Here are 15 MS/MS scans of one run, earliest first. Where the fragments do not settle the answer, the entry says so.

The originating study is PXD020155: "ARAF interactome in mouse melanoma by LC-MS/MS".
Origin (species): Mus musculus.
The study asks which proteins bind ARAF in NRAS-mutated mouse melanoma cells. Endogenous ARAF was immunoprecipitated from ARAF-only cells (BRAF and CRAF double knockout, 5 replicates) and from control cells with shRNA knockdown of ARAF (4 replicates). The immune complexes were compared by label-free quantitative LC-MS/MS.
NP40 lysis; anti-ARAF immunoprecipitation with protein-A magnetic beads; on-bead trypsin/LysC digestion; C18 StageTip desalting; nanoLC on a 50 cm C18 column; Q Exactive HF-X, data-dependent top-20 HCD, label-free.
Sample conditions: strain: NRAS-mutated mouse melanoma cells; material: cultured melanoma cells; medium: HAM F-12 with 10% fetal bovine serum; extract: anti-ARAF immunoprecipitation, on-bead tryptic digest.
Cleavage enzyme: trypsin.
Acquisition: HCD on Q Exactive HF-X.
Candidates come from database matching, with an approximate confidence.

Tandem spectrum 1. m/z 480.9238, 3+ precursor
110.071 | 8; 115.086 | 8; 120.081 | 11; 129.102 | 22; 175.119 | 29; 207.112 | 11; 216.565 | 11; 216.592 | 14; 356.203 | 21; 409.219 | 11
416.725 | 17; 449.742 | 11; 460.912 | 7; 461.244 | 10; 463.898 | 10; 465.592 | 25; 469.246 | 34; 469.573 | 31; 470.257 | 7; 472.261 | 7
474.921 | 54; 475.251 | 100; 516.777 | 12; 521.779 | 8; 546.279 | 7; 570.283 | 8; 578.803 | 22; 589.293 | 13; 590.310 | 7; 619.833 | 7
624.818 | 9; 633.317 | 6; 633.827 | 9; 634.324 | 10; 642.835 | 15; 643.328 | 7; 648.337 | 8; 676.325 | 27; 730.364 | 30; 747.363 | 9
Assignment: QRNGVRPSHFSR
Probability: 99%
PTMs: none
Monoisotopic mass: 1439.7494 Da
Residues the ladder does not order: Q1-R2, G4-R6
Peak labels: 475.251 is precursor-17^3, 474.921 is precursor-18^3, 730.364 is y6, 175.119 is y1, 578.803 is y10^2, 356.203 is b6^2, 516.777 is b9^2, 409.219 is y3, 120.081 is imm F, 634.324 is b11^2 M+1, 624.818 is b11-18^2, 633.827 is b11^2, 570.283 is y10-17^2, 521.779 is y9^2, 110.071 is imm H, 648.337 is y11-17^2, 590.310 is b10^2, 546.279 is y4, 633.317 is y5

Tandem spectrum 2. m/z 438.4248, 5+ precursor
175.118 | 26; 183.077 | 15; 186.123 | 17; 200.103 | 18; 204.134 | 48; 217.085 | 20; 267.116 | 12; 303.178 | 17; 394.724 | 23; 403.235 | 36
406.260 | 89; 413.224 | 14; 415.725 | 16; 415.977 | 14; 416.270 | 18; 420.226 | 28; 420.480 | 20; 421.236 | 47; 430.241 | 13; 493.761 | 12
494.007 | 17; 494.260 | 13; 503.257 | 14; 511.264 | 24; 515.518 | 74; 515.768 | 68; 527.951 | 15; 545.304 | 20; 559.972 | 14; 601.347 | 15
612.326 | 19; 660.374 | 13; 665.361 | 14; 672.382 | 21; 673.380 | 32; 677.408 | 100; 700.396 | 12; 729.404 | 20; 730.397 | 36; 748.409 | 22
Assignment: (ac)-SSGAGSRRPREPPEHELQR
Probability: 90%
PTMs: acetylation on the N-terminus
Monoisotopic mass: 2187.0893 Da
Residues the ladder does not order: S1-S2, G3-E11, P12-H15, E16-L17
Peak labels: 175.118 is y1, 545.304 is y4, 217.085 is b2, 303.178 is y2, 503.257 is y8^2, 494.260 is y8-18^2

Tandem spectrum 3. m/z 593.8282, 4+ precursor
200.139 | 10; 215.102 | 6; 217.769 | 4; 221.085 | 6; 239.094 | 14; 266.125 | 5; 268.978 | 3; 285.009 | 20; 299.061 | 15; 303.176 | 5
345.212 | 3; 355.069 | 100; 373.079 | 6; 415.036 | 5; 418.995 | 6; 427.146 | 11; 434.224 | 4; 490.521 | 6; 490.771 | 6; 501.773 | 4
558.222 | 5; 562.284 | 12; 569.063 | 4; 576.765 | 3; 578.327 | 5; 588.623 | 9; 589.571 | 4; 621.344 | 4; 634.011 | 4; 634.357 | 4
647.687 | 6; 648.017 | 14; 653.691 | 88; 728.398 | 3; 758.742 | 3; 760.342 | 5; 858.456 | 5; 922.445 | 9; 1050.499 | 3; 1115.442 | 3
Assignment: VDAKPEVQSQPPRVREQRPR
Probability: 90%
PTMs: none
Monoisotopic mass: 2371.2833 Da
Residues the ladder does not order: A3-K4, V7-R20
Peak labels: 653.691 is y16^3, 215.102 is b2, 578.327 is y14^3, 569.063 is y19^4, 621.344 is y15^3, 589.571 is precursor-17^4

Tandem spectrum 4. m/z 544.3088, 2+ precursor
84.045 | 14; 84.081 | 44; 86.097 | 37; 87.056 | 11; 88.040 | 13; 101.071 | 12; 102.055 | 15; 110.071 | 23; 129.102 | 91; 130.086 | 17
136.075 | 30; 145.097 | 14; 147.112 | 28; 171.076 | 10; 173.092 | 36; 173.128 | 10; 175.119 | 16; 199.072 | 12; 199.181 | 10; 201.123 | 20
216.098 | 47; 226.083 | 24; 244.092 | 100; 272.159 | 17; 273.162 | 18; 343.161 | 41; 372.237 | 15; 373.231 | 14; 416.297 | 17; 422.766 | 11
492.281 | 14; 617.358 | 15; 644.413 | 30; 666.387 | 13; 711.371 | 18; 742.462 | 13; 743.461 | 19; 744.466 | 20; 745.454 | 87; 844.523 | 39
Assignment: NEVTVELRK
Probability: 99%
PTMs: none
Monoisotopic mass: 1086.6033 Da
Residues the ladder does not order: N1-E2, V5-E6, L7-R8
Peak labels: 244.092 is b2, 129.102 is y1-18, 745.454 is y6, 216.098 is a2, 84.081 is imm K-17, 343.161 is b3, 844.523 is y7, 86.097 is imm L/I, 644.413 is y5, 147.112 is y1, 226.083 is b2-18, 201.123 is int. VT, 416.297 is y3, 130.086 is y1-17, 102.055 is imm E, 373.231 is y6^2, 84.045 is imm E-18, 422.766 is y7^2, 87.056 is a1, 173.128 is int. VT-28

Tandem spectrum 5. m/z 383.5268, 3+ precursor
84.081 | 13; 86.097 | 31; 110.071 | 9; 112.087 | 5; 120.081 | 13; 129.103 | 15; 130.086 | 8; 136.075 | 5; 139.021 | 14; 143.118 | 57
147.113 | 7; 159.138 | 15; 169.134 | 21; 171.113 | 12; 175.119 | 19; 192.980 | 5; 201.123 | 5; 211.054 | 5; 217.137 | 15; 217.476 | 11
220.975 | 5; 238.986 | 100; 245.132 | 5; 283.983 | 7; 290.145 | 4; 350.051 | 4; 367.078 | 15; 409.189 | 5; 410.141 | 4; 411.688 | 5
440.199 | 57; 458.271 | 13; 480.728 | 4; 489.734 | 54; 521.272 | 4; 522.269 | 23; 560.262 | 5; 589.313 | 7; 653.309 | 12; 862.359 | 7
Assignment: GIVGGGMMRDR
Probability: 99%
PTMs: none
Monoisotopic mass: 1147.5590 Da
Residues the ladder does not order: G1-I2, G5-R9
Peak labels: 143.118 is a2, 440.199 is y8^2, 489.734 is y9^2, 86.097 is imm L/I, 175.119 is y1, 171.113 is b2, 862.359 is y8-17, 560.262 is y4-17, 112.087 is imm R-17, 411.688 is y7^2, 290.145 is y2, 480.728 is y9-18^2

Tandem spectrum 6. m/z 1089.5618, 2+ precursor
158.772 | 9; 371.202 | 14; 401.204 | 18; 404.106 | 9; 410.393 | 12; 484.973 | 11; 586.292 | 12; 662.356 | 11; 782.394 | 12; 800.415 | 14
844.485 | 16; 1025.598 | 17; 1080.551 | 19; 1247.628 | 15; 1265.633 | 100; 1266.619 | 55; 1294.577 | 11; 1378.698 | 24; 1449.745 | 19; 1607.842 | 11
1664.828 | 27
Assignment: LSEALGSAALPSHSSAISQHSK
Probability: 90%
PTMs: none
Monoisotopic mass: 2177.1077 Da
Residues the ladder does not order: L1-A4, S7-A8, P11-I17, S18-Q19, H20-K22
Peak labels: 1265.633 is y12, 1664.828 is y17, 1378.698 is y13, 1449.745 is y14, 1080.551 is precursor-18^2, 401.204 is b4, 1247.628 is y12-18, 371.202 is y3, 800.415 is b9, 782.394 is b9-18, 586.292 is y5, 1607.842 is y16

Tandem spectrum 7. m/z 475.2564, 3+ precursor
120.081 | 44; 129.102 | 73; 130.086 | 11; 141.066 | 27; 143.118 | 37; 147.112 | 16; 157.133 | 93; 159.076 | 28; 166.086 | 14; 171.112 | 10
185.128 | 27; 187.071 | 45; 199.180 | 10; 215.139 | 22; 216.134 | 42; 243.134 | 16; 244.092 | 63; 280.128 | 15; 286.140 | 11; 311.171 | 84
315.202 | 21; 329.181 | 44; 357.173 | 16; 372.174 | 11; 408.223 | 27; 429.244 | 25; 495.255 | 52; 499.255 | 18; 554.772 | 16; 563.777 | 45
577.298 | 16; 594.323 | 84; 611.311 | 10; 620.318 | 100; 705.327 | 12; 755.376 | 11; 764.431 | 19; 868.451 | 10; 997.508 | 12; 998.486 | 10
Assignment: ALLEEIERHGEK
Probability: 99%
PTMs: none
Monoisotopic mass: 1422.7467 Da
Residues the ladder does not order: A1-L2, E5-I6, E7-E11
Peak labels: 620.318 is y10^2, 157.133 is a2, 129.102 is y1-18, 563.777 is y9^2, 185.128 is b2, 499.255 is y8^2, 554.772 is y9-18^2, 147.112 is y1, 997.508 is y8, 130.086 is y1-17, 372.174 is int. LEE, 755.376 is y6, 611.311 is y10-18^2

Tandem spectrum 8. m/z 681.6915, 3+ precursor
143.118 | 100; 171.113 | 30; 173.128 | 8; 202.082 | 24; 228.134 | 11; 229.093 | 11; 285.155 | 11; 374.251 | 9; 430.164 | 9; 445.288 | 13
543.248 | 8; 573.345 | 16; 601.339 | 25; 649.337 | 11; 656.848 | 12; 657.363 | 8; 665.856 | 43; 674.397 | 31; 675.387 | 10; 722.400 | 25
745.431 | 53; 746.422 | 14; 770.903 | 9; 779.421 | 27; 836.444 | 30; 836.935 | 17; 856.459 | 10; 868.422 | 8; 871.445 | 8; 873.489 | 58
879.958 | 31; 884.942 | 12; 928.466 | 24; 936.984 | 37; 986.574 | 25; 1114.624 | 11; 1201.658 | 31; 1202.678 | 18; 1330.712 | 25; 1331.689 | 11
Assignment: GINSNNLESQLQATQAARK
Probability: 99%
PTMs: none
Monoisotopic mass: 2042.0505 Da
Residues the ladder does not order: G1-I2, A17-K19
Peak labels: 143.118 is a2, 873.489 is y8, 745.431 is y7, 665.856 is y12^2, 936.984 is y17^2, 1201.658 is y11, 674.397 is y6, 879.958 is y16^2, 171.113 is b2, 836.444 is y15^2, 779.421 is y14^2, 1330.712 is y12, 601.339 is y11^2, 722.400 is y13^2, 986.574 is y9, 928.466 is y17-17^2, 202.082 is int. NS, 573.345 is y5, 445.288 is y4, 656.848 is y12-18^2, 1114.624 is y10, 285.155 is b3, 228.134 is int. IN, 229.093 is int. NN, 856.459 is y8-17, 770.903 is y14-17^2, 374.251 is y3, 430.164 is int. NSNN, 871.445 is y16-17^2, 657.363 is y6-17

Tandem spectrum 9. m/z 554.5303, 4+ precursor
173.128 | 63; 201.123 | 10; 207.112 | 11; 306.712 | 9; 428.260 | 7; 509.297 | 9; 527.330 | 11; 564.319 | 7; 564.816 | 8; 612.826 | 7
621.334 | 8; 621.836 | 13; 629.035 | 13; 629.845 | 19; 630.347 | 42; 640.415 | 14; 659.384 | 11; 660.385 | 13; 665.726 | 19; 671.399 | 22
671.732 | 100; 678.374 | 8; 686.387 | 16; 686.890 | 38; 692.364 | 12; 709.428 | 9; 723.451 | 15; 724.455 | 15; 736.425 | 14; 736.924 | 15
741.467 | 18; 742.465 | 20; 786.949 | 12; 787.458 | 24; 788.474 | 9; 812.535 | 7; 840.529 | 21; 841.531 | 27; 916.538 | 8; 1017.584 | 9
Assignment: SFVTRVSVGEFSAEGEGNSKK
Probability: 60%
Peak labels: 207.112 is a2

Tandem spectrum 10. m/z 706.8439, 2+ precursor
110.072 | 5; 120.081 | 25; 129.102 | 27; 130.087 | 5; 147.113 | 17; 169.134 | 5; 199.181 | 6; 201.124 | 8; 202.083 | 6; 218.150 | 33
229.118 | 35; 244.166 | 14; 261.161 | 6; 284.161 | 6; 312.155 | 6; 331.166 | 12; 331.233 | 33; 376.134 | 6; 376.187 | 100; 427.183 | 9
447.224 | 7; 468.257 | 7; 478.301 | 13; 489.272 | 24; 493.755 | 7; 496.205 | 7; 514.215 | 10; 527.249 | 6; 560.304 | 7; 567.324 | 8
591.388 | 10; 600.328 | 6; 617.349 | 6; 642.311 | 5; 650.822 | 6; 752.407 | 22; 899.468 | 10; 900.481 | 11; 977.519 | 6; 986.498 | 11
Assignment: (pyro)-QSIDSFGQVSHPK
Probability: 99%
PTMs: cyclisation to pyroglutamate on the N-terminus
Monoisotopic mass: 1411.6732 Da
Residues the ladder does not order: Q1-I3, G7-Q8, S10-H11
Peak labels: 129.102 is y1-18, 120.081 is imm F, 752.407 is y7, 147.113 is y1, 244.166 is y2, 986.498 is y9, 514.215 is b5, 899.468 is y8, 427.183 is b4, 567.324 is y5, 468.257 is y4, 496.205 is b5-18, 493.755 is y9^2, 312.155 is b3, 284.161 is a3, 110.072 is imm H, 130.087 is y1-17

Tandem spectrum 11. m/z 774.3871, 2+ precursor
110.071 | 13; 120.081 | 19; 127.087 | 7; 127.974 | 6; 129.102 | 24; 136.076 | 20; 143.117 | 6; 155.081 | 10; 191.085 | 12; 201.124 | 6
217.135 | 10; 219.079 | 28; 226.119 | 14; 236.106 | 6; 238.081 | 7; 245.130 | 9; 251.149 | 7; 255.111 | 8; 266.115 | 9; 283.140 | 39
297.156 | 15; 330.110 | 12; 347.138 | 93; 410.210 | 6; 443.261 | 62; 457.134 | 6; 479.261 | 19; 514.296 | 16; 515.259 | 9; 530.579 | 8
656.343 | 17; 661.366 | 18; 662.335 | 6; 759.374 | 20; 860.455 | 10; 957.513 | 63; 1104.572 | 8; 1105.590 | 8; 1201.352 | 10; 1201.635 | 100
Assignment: M(ox)AQPFPAQFAPQAK
Probability: 99%
PTMs: oxidation on M1
Monoisotopic mass: 1546.7602 Da
Residues the ladder does not order: M1-A2, A7-Q8, P11-K14
Peak labels: 1201.635 is y11, 347.138 is b3, 957.513 is y9, 443.261 is y4, 283.140 is b3-64, 219.079 is b2, 129.102 is y1-18, 479.261 is y9^2, 120.081 is imm F, 661.366 is y6, 514.296 is y5, 297.156 is int. AQP, 226.119 is int. QP, 330.110 is b3-17, 191.085 is a2, 860.455 is y8, 155.081 is b2-64, 217.135 is int. PF-28, 515.259 is int. PAQFA, 245.130 is int. PF, 1104.572 is y10, 201.124 is y2-17

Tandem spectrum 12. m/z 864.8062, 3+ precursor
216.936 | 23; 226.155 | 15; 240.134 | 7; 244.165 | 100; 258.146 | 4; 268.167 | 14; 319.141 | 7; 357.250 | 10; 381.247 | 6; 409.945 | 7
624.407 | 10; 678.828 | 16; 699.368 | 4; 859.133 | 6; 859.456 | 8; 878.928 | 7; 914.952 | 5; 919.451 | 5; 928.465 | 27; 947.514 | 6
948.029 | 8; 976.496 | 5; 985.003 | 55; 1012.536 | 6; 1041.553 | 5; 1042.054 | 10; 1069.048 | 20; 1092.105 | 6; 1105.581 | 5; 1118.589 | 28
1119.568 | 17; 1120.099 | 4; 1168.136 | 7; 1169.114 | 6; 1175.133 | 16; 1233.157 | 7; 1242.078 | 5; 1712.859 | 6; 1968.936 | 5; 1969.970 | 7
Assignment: KEGPVTSPPFRDSEQTVIPAVIPK
Probability: 90%
PTMs: none
Monoisotopic mass: 2591.3959 Da
Residues the ladder does not order: K1-E2, G3-V5, T6-S7, P8-T16, P19-A20, P23-K24
Peak labels: 244.165 is y2, 985.003 is b18^2, 1118.589 is b21^2, 928.465 is b17^2, 1069.048 is b20^2, 1175.133 is b22^2, 226.155 is y2-18, 268.167 is int. PAV, 357.250 is y3, 1042.054 is y19^2 M+1, 624.407 is y6, 1168.136 is y22^2, 240.134 is b2-18, 878.928 is b16^2, 947.514 is y17^2, 859.133 is precursor-17^3, 381.247 is int. VIPA, 919.451 is b17-18^2, 1041.553 is y19^2, 976.496 is b18-17^2, 258.146 is b2, 699.368 is b7

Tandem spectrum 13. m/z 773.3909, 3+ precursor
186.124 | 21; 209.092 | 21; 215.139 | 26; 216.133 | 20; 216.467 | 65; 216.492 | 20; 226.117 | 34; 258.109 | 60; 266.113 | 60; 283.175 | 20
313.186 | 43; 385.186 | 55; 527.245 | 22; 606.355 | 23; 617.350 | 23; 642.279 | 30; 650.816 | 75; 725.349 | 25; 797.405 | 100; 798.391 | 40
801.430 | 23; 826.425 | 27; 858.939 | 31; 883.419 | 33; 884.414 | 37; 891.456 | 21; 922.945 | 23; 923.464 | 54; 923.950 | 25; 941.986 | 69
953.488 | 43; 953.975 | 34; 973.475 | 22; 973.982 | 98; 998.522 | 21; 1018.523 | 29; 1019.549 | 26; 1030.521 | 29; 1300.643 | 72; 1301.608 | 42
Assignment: (pyro)-QGPFPSKPPVPDNDEIWKQR
Probability: 90%
PTMs: cyclisation to pyroglutamate on the N-terminus
Monoisotopic mass: 2317.1491 Da
Residues the ladder does not order: Q1-P3, P5-K7, P8-V10, P11-I16, W17-R20
Peak labels: 797.405 is y13^2, 650.816 is y10^2, 1300.643 is y10, 266.113 is b3, 313.186 is int. PSK, 953.488 is y16^2, 1018.523 is b10, 725.349 is b7, 617.350 is y4

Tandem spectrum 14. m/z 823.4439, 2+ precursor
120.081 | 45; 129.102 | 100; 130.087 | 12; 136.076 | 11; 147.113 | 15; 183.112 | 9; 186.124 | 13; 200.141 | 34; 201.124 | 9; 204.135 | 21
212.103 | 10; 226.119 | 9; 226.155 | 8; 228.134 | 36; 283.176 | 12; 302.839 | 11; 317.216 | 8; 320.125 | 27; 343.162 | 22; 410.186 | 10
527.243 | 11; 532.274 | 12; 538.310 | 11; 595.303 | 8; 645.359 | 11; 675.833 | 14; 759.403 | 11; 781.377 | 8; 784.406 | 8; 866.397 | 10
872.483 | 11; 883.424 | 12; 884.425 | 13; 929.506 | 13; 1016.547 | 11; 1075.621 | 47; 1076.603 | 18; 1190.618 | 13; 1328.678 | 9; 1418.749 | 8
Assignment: NLDIDPKLQEYLGK
Probability: 90%
PTMs: none
Monoisotopic mass: 1644.8723 Da
Residues the ladder does not order: N1-L2, I4-D5, P6-Y11
Peak labels: 129.102 is y1-18, 1075.621 is y9, 228.134 is b2, 200.141 is a2, 343.162 is b3, 204.135 is y2, 147.113 is y1, 186.124 is y2-18, 130.087 is y1-17, 136.076 is imm Y, 538.310 is y9^2, 759.403 is int. PKLQEY, 1418.749 is y12, 317.216 is y3

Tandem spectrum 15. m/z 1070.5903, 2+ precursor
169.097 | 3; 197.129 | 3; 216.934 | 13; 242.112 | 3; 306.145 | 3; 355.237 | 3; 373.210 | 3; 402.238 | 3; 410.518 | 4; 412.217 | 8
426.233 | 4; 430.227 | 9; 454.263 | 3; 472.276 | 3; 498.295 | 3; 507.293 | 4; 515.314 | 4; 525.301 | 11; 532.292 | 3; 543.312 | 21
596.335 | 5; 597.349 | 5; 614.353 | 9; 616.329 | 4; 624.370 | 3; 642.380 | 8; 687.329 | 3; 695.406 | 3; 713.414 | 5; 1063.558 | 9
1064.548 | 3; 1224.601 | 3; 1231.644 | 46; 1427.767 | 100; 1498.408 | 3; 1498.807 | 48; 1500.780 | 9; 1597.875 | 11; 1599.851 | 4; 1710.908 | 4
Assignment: AVSTALVAPVPAPNSTVYQVR
Probability: 90%
PTMs: none
Monoisotopic mass: 2139.1688 Da
Residues the ladder does not order: A1-A5, P9-V10, P11-A12, P13-R21
Peak labels: 1427.767 is y13, 1498.807 is y14, 1231.644 is y11, 543.312 is b6, 525.301 is b6-18, 1597.875 is y15, 430.227 is b5, 1063.558 is y9, 642.380 is b7, 412.217 is b5-18, 713.414 is b8, 616.329 is y11^2, 197.129 is int. PV, 624.370 is b7-18, 695.406 is b8-18, 355.237 is int. ALVA, 169.097 is int. AP, 373.210 is int. STAL, 402.238 is a5